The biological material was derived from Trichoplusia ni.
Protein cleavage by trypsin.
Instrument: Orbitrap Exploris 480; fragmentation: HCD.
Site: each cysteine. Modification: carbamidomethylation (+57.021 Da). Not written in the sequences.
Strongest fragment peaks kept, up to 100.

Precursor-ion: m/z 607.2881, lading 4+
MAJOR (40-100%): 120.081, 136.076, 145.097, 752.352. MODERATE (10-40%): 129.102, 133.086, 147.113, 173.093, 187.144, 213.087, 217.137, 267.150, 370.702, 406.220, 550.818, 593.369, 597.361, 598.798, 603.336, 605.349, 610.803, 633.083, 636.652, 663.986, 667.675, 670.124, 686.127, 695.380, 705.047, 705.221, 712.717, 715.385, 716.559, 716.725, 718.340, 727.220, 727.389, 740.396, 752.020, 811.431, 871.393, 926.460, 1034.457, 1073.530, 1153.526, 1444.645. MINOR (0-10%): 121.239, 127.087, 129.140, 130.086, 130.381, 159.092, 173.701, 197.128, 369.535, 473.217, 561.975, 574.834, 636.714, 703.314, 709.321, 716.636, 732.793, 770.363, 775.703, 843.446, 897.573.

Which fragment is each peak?
147.113 is y(1), 603.336 is y(4), 740.396 is y(5), 370.702 is y(5)++, 811.431 is y(6), 406.220 is y(6)++, 926.460 is y(7), 1073.530 is y(8), 610.803 is y(9)++, 663.986 is y(15)+++, 718.340 is y(16)+++, 752.020 is y(17)+++, 775.703 is y(18)+++, 173.093 is b(2), 129.102 is y(1)-H2O, 130.086 is y(1)-NH3, 145.097 is a(2), 120.081 is F immonium, 136.076 is Y immonium, 159.092 is W immonium, 752.352 is y(17)+++ isotope

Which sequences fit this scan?
TATYERGTYYFFDAHNWRK
Confidence: 0.99

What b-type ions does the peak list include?
b2.

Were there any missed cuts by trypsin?
No cut occurred after R6 and R18, so the count is 2.

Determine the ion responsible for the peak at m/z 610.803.
m/z: 610.803 | Ion: y(9)++ | Description: the last 9 residues (FFDAHNWRK), charge 2+